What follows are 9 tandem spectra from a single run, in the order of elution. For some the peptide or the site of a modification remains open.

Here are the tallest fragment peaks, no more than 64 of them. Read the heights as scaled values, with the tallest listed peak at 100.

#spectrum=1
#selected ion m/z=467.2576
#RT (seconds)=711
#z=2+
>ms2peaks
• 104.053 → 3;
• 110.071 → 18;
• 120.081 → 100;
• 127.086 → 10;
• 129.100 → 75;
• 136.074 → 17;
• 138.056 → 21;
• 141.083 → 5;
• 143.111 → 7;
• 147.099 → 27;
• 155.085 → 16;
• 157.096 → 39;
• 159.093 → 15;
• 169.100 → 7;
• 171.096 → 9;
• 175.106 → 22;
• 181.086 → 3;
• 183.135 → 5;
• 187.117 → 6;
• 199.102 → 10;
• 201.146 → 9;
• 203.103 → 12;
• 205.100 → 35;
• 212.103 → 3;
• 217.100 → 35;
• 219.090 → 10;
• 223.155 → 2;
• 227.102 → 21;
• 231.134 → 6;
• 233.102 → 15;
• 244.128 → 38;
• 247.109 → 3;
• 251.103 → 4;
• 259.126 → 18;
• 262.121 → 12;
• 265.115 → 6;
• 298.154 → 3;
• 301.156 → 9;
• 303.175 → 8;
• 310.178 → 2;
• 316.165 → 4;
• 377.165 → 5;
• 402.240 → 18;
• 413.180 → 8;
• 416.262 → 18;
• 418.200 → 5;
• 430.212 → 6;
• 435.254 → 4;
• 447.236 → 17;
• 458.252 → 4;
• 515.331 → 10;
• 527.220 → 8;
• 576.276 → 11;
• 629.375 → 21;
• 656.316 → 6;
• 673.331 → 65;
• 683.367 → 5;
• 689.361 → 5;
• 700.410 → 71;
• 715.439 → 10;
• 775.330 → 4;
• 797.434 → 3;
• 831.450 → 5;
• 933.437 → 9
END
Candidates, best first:
1. TMANVIGAR via the M+1 peak | probable, 90%
Modifications: none
Elemental formula: C38H69N13O12S
Bonds covered: 6 of 8
Assignments: 104.05 (immonium M); 205.10 (a2); 303.18 (y3); 416.26 (y4); 515.33 (y5); 629.38 (y6); 700.41 (y7); 831.45 (y8)

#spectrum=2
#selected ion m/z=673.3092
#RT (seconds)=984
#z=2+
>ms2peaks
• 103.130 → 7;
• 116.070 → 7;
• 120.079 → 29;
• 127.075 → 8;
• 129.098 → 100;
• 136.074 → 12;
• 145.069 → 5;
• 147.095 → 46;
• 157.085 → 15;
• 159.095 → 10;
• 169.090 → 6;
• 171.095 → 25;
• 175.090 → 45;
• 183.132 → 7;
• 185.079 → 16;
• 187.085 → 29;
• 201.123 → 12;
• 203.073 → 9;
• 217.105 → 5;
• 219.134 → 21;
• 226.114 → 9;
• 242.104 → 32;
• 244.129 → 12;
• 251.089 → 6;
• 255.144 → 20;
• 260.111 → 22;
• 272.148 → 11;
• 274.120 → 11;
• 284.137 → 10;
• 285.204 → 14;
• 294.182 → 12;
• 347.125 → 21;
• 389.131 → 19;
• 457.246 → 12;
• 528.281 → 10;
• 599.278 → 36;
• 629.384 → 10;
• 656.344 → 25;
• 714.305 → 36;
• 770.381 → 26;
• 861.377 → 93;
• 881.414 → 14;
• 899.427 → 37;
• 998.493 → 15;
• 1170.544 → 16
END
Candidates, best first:
1. SSGDVENGAAYFK via the M+1 peak | confident, 99%
Modifications: none
Elemental formula: C58H85N15O22
Bonds covered: 8 of 12
Assignments: 120.08 (immonium F); 136.07 (immonium Y); 294.18 (y2); 347.13 (b4); 457.25 (y3); 528.28 (y4); 656.34 (y6); 770.38 (y7); 881.41 (y8-H2O); 899.43 (y8); 998.49 (y9); 1170.54 (y11)

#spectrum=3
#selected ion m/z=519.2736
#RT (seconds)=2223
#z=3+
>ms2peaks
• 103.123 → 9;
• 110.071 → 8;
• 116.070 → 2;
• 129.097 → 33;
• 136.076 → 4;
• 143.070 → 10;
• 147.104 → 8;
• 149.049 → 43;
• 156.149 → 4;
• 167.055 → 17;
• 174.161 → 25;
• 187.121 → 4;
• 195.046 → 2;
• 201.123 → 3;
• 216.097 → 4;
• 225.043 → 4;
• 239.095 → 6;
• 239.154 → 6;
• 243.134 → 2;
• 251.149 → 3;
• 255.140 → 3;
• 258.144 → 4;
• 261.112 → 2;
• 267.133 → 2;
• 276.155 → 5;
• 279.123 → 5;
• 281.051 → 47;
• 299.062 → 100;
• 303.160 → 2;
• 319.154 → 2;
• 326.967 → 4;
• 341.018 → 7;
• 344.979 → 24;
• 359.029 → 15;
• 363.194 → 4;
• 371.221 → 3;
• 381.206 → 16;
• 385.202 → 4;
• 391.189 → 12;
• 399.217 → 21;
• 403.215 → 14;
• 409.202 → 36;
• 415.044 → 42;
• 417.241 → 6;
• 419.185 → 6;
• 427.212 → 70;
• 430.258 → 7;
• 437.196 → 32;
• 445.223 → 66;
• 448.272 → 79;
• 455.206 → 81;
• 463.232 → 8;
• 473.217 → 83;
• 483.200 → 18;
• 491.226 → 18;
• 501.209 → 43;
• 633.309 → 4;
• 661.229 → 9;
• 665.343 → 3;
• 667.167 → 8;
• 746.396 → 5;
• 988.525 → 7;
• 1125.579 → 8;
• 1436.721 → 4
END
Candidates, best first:
1. TNTLHLELLEDEK via the M+1 peak | likely, 65%
Assignments: 110.07 (immonium H); 216.10 (b2); 258.14 (y2-H2O); 276.16 (y2); 391.19 (y3); 633.31 (y5); 746.40 (y6); 988.53 (y8); 1125.58 (y9); 1436.72 (y12-NH3)

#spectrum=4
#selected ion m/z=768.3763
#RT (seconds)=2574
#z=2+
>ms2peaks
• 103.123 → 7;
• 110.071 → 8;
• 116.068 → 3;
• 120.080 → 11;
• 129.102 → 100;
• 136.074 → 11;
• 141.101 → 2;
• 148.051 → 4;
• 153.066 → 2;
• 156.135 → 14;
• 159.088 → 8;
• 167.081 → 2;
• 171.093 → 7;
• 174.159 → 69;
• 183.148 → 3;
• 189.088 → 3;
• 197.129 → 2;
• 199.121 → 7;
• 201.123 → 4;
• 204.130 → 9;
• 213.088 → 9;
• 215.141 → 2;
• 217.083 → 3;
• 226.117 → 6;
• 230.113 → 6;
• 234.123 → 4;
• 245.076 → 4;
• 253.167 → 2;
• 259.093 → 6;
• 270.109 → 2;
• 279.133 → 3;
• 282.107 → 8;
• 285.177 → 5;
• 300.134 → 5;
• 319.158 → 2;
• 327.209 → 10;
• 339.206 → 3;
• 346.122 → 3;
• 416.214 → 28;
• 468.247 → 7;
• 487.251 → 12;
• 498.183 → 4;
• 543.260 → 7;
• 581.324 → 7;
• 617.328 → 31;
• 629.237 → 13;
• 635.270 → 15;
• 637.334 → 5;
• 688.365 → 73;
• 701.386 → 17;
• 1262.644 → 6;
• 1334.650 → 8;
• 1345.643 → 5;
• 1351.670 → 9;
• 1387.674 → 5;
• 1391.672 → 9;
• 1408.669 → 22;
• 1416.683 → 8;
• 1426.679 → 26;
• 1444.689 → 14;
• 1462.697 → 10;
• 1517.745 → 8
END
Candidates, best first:
1. EDTSTWILTAPDGK via the M+2 peak | likely, 75%
Assignments: 129.10 (y1-H2O); 217.08 (a2); 245.08 (b2); 319.16 (y3); 346.12 (b3); 416.21 (y4); 487.25 (y5); 701.39 (y7); 1387.67 (y13-NH3)

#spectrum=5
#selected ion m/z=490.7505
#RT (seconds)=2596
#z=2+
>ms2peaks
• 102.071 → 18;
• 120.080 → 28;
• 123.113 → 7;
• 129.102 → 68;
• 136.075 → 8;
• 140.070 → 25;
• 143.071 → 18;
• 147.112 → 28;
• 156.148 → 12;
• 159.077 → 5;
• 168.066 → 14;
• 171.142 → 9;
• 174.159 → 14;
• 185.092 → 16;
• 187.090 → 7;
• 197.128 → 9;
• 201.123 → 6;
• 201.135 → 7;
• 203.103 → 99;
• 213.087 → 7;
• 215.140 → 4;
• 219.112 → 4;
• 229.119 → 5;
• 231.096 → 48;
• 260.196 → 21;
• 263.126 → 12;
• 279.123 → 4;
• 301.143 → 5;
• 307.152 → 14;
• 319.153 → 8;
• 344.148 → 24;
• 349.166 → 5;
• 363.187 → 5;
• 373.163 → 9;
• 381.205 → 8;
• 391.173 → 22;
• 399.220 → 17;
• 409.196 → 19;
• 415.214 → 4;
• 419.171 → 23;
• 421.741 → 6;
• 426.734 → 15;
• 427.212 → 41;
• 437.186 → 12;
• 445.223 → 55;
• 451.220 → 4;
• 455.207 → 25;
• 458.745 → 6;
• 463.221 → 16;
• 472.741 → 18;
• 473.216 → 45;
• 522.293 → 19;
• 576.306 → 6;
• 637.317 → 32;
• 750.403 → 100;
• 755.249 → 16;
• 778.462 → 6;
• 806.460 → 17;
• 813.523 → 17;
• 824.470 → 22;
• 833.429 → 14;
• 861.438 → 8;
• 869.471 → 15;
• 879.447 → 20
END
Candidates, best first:
1. TELDDFLK | confident, 99%
Modifications: none
Elemental formula: C44H69N9O16
Precursor error: +0.2 ppm
Bonds covered: 6 of 7
Assignments: 120.08 (immonium F); 129.10 (y1-H2O); 147.11 (y1); 203.10 (a2); 213.09 (b2-H2O); 231.10 (b2); 260.20 (y2); 522.29 (y4); 637.32 (y5); 750.40 (y6); 861.44 (y7-H2O); 879.45 (y7)

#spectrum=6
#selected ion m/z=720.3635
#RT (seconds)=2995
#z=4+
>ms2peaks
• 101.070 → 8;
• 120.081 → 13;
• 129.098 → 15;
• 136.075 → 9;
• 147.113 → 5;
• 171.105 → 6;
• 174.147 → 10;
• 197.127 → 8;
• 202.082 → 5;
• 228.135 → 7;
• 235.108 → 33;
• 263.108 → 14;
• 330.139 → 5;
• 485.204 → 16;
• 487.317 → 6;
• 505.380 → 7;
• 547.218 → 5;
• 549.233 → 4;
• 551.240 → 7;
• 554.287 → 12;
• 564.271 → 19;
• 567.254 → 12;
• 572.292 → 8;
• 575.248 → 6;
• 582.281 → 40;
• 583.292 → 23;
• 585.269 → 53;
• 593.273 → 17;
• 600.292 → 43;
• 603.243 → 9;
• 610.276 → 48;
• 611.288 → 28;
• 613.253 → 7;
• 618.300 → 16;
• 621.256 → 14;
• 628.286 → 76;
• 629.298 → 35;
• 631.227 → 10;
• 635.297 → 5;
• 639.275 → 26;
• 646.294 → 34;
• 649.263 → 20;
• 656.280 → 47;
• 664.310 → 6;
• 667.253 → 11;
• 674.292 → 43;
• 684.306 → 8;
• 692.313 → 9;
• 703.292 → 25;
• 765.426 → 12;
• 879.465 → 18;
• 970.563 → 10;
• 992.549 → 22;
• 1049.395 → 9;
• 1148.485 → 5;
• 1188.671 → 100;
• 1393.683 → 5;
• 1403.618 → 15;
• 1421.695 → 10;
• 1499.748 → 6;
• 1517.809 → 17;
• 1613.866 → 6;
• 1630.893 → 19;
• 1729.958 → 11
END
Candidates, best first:
1. DFSTNPNSADVVLNSQPVLNYDALRK via the M+1 peak | probable, 85%
Modifications: none
Elemental formula: C125H197N35O43
Bonds covered: 8 of 25
Assignments: 101.07 (immonium Q); 120.08 (immonium F); 136.08 (immonium Y); 147.11 (y1); 235.11 (a2); 330.14 (int NSQ); 547.22 (b5-H2O); 765.43 (y6); 879.47 (y7); 992.55 (y8); 1148.49 (b11); 1188.67 (y10); 1517.81 (y13); 1613.87 (y14-NH3); 1630.89 (y14); 1729.96 (y15)

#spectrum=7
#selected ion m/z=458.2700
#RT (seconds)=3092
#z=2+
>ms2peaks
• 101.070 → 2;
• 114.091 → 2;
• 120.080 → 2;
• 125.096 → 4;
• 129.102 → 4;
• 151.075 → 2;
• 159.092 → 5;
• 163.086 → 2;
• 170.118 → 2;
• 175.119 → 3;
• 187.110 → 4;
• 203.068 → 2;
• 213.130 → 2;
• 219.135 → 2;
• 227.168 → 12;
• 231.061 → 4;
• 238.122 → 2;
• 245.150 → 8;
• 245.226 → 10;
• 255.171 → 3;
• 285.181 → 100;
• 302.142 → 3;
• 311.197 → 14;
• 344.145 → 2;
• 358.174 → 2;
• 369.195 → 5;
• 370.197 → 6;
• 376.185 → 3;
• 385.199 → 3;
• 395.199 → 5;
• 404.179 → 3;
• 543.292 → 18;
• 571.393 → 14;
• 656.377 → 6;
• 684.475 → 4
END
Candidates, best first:
1. DDLLALVR via the M+1 peak | unlikely, 35%
Assignments: 175.12 (y1); 203.07 (a2); 231.06 (b2); 344.15 (b3); 571.39 (y5); 684.48 (y6)

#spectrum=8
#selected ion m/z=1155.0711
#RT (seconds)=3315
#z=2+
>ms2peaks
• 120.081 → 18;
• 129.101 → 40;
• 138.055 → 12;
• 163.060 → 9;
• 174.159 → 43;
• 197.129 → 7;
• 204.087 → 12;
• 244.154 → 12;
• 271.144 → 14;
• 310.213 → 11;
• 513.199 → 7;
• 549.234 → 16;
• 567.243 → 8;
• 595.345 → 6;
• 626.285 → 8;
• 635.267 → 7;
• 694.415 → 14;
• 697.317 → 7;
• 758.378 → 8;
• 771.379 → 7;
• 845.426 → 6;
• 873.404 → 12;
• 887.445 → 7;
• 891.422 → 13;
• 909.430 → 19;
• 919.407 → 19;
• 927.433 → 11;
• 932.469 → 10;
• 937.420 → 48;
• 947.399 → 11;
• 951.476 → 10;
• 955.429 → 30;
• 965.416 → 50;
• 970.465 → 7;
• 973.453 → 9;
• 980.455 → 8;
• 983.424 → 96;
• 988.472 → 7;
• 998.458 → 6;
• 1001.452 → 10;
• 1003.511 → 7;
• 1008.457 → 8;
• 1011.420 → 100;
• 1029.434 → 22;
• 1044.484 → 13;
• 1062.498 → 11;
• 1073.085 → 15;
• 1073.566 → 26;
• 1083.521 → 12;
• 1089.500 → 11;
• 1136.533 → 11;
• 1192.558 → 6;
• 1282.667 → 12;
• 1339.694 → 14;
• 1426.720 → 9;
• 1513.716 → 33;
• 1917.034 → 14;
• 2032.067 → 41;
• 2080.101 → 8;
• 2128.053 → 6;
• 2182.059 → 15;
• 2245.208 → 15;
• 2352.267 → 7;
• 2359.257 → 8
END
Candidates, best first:
1. VPIVAVDVPSGWDVDN[Deamidated]GPVDEK via the M+1 peak | possible, 50%
Assignments: 129.10 (y1-H2O); 197.13 (b2); 310.21 (b3); 694.42 (b7); 955.43 (y9-H2O); 973.45 (y9)

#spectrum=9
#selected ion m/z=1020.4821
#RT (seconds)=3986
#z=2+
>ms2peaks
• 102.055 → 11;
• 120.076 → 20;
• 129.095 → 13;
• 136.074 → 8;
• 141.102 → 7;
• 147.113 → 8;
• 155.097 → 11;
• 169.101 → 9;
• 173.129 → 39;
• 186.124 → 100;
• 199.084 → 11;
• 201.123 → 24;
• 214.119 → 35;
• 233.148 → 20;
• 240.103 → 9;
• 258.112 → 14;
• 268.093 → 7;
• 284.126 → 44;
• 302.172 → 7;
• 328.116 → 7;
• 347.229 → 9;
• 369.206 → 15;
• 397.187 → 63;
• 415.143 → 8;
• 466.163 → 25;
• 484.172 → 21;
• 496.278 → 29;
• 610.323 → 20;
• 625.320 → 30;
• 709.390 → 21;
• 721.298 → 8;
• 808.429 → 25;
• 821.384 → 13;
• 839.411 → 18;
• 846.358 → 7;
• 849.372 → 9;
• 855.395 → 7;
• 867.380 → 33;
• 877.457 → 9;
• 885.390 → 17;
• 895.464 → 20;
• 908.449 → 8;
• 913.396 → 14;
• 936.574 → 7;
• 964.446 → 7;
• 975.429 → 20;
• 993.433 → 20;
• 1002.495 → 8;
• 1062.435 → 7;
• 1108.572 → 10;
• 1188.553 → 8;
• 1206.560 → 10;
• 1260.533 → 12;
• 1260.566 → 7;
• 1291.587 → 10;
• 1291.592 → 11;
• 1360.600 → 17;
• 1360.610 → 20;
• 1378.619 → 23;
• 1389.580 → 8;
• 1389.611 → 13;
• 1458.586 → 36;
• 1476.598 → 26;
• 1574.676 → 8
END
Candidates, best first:
1. TVTFSGVDDAEAEEERRK via the M+1 peak | possible, 50%
Assignments: 102.06 (immonium E); 147.11 (y1); 173.13 (a2); 201.12 (b2); 302.17 (b3); 975.43 (b10-H2O); 993.43 (b10)

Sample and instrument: Cleaved with trypsin.